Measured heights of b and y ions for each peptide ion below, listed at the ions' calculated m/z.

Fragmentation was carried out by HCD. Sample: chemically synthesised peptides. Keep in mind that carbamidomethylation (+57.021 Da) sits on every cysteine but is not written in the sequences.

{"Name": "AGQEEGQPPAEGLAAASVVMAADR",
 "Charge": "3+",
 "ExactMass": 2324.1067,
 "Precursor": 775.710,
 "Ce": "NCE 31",
 "ms2": [[129.07, 8.9, "b2"], [175.12, 88.3, "y1"], [257.12, 21.9, "b3"], [290.15, 1.5, "y2"], [331.67, 4.8, "y6++"], [361.18, 5.8, "y3"], [386.17, 9.4, "b4"], [432.22, 34.1, "y4"], [460.24, 11.3, "y9++"], [515.21, 28.8, "b5"], [563.26, 30.3, "y5"], [572.23, 31.7, "b6"], [662.33, 100.0, "y6"], [700.29, 66.3, "b7"], [761.40, 16.3, "y7"], [764.89, 1.6, "y16++"], [797.34, 11.5, "b8"], [813.42, 52.1, "y17++"], [848.43, 80.8, "y8"], [877.45, 6.2, "y18++"], [894.40, 5.9, "b9"], [919.47, 94.8, "y9"], [965.43, 19.4, "b10"], [970.48, 5.5, "y20++"], [990.50, 43.5, "y10"], [1035.00, 4.3, "y21++"], [1061.54, 40.2, "y11"], [1094.47, 7.7, "b11"], [1151.50, 12.4, "b12"], [1231.65, 2.6, "y13"], [1528.78, 3.2, "y16"]]}

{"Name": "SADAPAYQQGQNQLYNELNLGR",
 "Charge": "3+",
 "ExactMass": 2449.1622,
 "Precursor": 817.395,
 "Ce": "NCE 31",
 "ms2": [[159.08, 46.8, "b2"], [175.12, 19.4, "y1"], [232.14, 24.6, "y2"], [274.10, 100.0, "b3"], [345.14, 27.7, "b4"], [345.22, 18.8, "y3"], [408.22, 2.7, "y7++"], [442.19, 8.2, "b5"], [459.27, 45.2, "y4"], [489.75, 2.5, "y8++"], [513.23, 14.0, "b6"], [546.30, 2.9, "y9++"], [572.35, 30.2, "y5"], [667.35, 1.3, "y11++"], [676.29, 12.2, "b7"], [701.39, 28.5, "y6"], [731.38, 4.4, "y12++"], [759.89, 6.3, "y13++"], [804.35, 8.3, "b8"], [815.44, 62.4, "y7"], [823.92, 0.7, "y14++"], [932.41, 1.3, "b9"], [969.48, 2.1, "y16++"], [978.50, 99.0, "y8"], [1005.00, 2.9, "y17++"], [1053.52, 2.7, "y18++"], [1091.58, 30.3, "y9"], [1117.49, 3.4, "b11"], [1231.53, 2.3, "b12"], [1333.69, 15.3, "y11"], [1359.59, 2.6, "b13"], [1472.68, 2.1, "b14"], [1518.77, 9.2, "y13"], [1646.82, 0.9, "y14"]]}

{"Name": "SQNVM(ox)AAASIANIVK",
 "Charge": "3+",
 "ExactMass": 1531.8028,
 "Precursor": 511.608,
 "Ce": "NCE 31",
 "ms2": [[147.11, 84.4, "y1"], [216.10, 49.3, "b2"], [246.18, 35.5, "y2"], [272.68, 3.7, "y5++"], [329.22, 36.3, "y6++"], [330.14, 34.5, "b3"], [359.27, 9.1, "y3"], [429.21, 33.6, "b4"], [473.31, 19.8, "y4"], [544.35, 100.0, "y5"], [576.24, 51.4, "b5"], [602.34, 1.9, "y12++"], [647.28, 66.6, "b6"], [657.43, 20.9, "y6"], [659.36, 3.5, "y13++"], [718.32, 23.5, "b7"], [744.46, 88.0, "y7"], [789.36, 12.8, "b8"], [815.50, 82.3, "y8"], [886.54, 19.2, "y9"], [957.57, 1.9, "y10"], [1104.61, 5.9, "y11"]]}

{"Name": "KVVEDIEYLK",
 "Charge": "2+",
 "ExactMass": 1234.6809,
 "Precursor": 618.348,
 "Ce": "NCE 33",
 "ms2": [[147.11, 35.3, "y1"], [228.17, 11.3, "b2"], [260.20, 24.4, "y2"], [327.24, 7.2, "b3"], [423.26, 20.3, "y3"], [456.28, 3.0, "b4"], [552.30, 8.8, "y4"], [571.31, 5.9, "b5"], [665.39, 14.6, "y5"], [684.39, 6.0, "b6"], [780.41, 15.3, "y6"], [813.44, 16.6, "b7"], [909.46, 29.0, "y7"], [976.50, 14.8, "b8"], [1008.52, 100.0, "y8"], [1089.58, 4.7, "b9"], [1107.59, 41.0, "y9"]]}

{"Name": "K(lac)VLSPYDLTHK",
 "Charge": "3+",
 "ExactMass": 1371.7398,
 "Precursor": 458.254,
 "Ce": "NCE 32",
 "ms2": [[142.59, 0.6, "y2++"], [147.11, 23.5, "y1"], [207.14, 0.4, "b3++"], [249.66, 6.9, "y4++"], [284.17, 46.1, "y2"], [299.18, 1.0, "b5++"], [300.19, 44.0, "b2"], [307.17, 6.9, "y5++"], [380.72, 0.8, "b6++"], [385.22, 43.5, "y3"], [388.70, 2.2, "y6++"], [413.28, 17.4, "b3"], [437.23, 72.3, "y7++"], [438.23, 6.1, "b7++"], [480.74, 18.0, "y8++"], [498.30, 35.8, "y4"], [500.31, 77.3, "b4"], [537.28, 3.3, "y9++"], [597.36, 19.4, "b5"], [613.33, 100.0, "y5"], [613.82, 1.6, "b10++"], [760.42, 10.5, "b6"], [776.39, 34.4, "y6"], [873.45, 31.0, "y7"], [875.45, 1.4, "b7"], [960.48, 12.5, "y8"]]}

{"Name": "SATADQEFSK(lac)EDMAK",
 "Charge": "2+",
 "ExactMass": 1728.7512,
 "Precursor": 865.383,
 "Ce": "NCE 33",
 "ms2": [[147.11, 41.2, "y1"], [159.08, 51.5, "b2"], [218.15, 30.3, "y2"], [260.12, 49.7, "b3"], [349.19, 20.9, "y3"], [446.19, 9.3, "b5"], [464.22, 57.7, "y4"], [593.26, 53.0, "y5"], [703.29, 8.6, "b7"], [793.38, 36.3, "y6"], [880.41, 72.7, "y7"], [1027.48, 100.0, "y8"], [1156.52, 44.7, "y9"], [1284.58, 25.0, "y10"], [1399.60, 39.4, "y11"], [1470.64, 15.5, "y12"]]}

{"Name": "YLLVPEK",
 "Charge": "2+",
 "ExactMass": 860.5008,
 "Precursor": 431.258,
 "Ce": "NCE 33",
 "ms2": [[147.11, 13.1, "y1"], [276.16, 7.2, "y2"], [277.15, 11.8, "b2"], [373.21, 100.0, "y3"], [390.24, 1.1, "b3"], [472.28, 11.9, "y4"], [585.36, 9.7, "y5"], [586.36, 2.7, "b5"], [698.44, 5.2, "y6"]]}

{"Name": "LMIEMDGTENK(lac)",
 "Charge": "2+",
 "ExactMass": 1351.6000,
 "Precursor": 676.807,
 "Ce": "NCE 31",
 "ms2": [[219.13, 5.2, "y1"], [245.13, 100.0, "b2"], [333.18, 1.8, "y2"], [358.22, 12.3, "b3"], [368.16, 0.2, "y6++"], [433.68, 0.4, "y7++"], [462.22, 3.3, "y3"], [487.26, 7.7, "b4"], [554.74, 2.5, "y9++"], [563.27, 4.1, "y4"], [618.30, 3.8, "b5"], [620.29, 14.3, "y5"], [735.32, 12.3, "y6"], [790.35, 1.0, "b7"], [866.36, 32.3, "y7"], [995.40, 40.8, "y8"], [1108.48, 47.4, "y9"], [1239.52, 3.2, "y10"]]}

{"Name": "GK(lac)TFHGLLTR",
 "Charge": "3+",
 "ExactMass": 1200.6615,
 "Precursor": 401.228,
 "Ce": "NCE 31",
 "ms2": [[175.12, 22.2, "y1"], [180.10, 0.1, "b3++"], [195.13, 0.3, "y3++"], [253.63, 0.1, "b4++"], [258.14, 21.3, "b2"], [276.17, 8.2, "y2"], [322.16, 7.3, "b5++"], [348.71, 100.0, "y6++"], [350.67, 1.8, "b6++"], [359.19, 9.7, "b3"], [389.25, 24.2, "y3"], [422.25, 16.1, "y7++"], [463.76, 6.4, "b8++"], [472.77, 57.7, "y8++"], [502.33, 13.4, "y4"], [559.36, 69.6, "y5"], [572.83, 4.3, "y9++"], [643.32, 1.1, "b5"], [696.42, 26.6, "y6"], [700.34, 1.4, "b6"], [813.43, 0.6, "b7"], [843.48, 1.9, "y7"], [944.53, 0.3, "y8"]]}

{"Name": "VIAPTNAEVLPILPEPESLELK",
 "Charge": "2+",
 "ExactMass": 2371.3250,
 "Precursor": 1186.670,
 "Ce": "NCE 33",
 "ms2": [[147.11, 4.2, "y1"], [213.16, 9.5, "b2"], [260.20, 4.1, "y2"], [284.20, 4.7, "b3"], [389.24, 3.1, "y3"], [502.32, 3.1, "y4"], [589.36, 10.9, "y5"], [596.34, 3.9, "b6"], [667.38, 4.1, "b7"], [718.40, 1.3, "y6"], [796.42, 15.1, "b8"], [815.45, 67.0, "y7"], [944.49, 2.8, "y8"], [1041.55, 90.7, "y9"], [1154.63, 26.5, "y10"], [1267.71, 3.2, "y11"], [1364.77, 100.0, "y12"], [1477.85, 22.1, "y13"], [1576.92, 8.3, "y14"], [1705.96, 6.3, "y15"], [1777.00, 2.0, "y16"]]}

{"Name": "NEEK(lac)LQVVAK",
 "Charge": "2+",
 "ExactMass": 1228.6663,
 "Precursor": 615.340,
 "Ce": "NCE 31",
 "ms2": [[147.11, 100.0, "y1"], [218.15, 48.4, "y2"], [244.09, 80.7, "b2"], [317.22, 47.2, "y3"], [373.14, 34.3, "b3"], [416.29, 37.6, "y4"], [429.28, 28.1, "y7++"], [457.23, 1.7, "b7++"], [544.35, 62.4, "y5"], [558.32, 9.7, "y9++"], [573.25, 12.0, "b4"], [657.43, 46.7, "y6"], [686.34, 1.8, "b5"], [857.55, 29.8, "y7"], [913.46, 2.0, "b7"], [986.59, 24.8, "y8"], [1012.53, 5.5, "b8"]]}

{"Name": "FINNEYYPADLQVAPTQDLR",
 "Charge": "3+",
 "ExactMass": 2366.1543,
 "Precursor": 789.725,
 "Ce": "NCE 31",
 "ms2": [[175.12, 14.9, "y1"], [261.16, 6.1, "b2"], [288.20, 41.4, "y2"], [316.67, 0.7, "y5++"], [365.20, 24.8, "y6++"], [375.20, 7.8, "b3"], [400.72, 4.1, "y7++"], [403.23, 3.0, "y3"], [450.25, 0.9, "y8++"], [489.25, 2.7, "b4"], [531.29, 4.0, "y4"], [618.29, 11.6, "b5"], [628.34, 1.0, "y11++"], [632.34, 9.4, "y5"], [712.38, 5.0, "y13++"], [729.39, 100.0, "y6"], [781.35, 14.6, "b6"], [793.91, 0.8, "y14++"], [800.43, 75.0, "y7"], [875.44, 0.3, "y15++"], [899.49, 43.2, "y8"], [944.41, 17.1, "b7"], [996.99, 0.2, "y17++"], [1027.55, 15.3, "y9"], [1112.50, 1.6, "b9"], [1140.64, 1.7, "y10"], [1227.53, 6.9, "b10"], [1255.66, 1.5, "y11"], [1326.70, 1.4, "y12"], [1340.62, 1.2, "b11"], [1423.75, 1.4, "y13"], [1468.67, 0.9, "b12"], [1586.82, 0.1, "y14"], [1749.88, 0.2, "y15"]]}

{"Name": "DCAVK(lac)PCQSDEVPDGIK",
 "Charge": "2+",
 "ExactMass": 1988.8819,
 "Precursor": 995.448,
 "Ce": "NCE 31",
 "ms2": [[147.11, 7.8, "y1"], [260.20, 2.6, "y2"], [317.22, 16.2, "y3"], [432.25, 3.3, "y4"], [529.30, 100.0, "y5"], [544.27, 0.1, "y10++"], [617.25, 1.6, "b10++"], [628.37, 12.2, "y6"], [757.41, 12.1, "y7"], [872.44, 5.5, "y8"], [903.37, 2.2, "b7"], [959.47, 11.7, "y9"], [1087.53, 4.8, "y10"], [1233.49, 0.8, "b10"], [1247.56, 0.3, "y11"], [1344.61, 0.2, "y12"], [1461.60, 0.2, "b12"]]}

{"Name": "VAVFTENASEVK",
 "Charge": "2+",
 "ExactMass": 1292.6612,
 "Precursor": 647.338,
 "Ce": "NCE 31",
 "ms2": [[147.11, 12.3, "y1"], [171.11, 100.0, "b2"], [246.18, 12.8, "y2"], [270.18, 34.9, "b3"], [375.22, 4.4, "y3"], [388.69, 0.5, "y7++"], [439.22, 2.6, "y8++"], [462.26, 13.4, "y4"], [512.75, 2.8, "y9++"], [518.30, 0.8, "b5"], [533.29, 7.8, "y5"], [562.29, 1.9, "y10++"], [761.38, 0.4, "b7"], [776.38, 20.1, "y7"], [832.42, 1.2, "b8"], [877.43, 57.3, "y8"], [1024.49, 65.8, "y9"], [1048.49, 0.5, "b10"], [1123.56, 20.9, "y10"], [1194.60, 6.5, "y11"]]}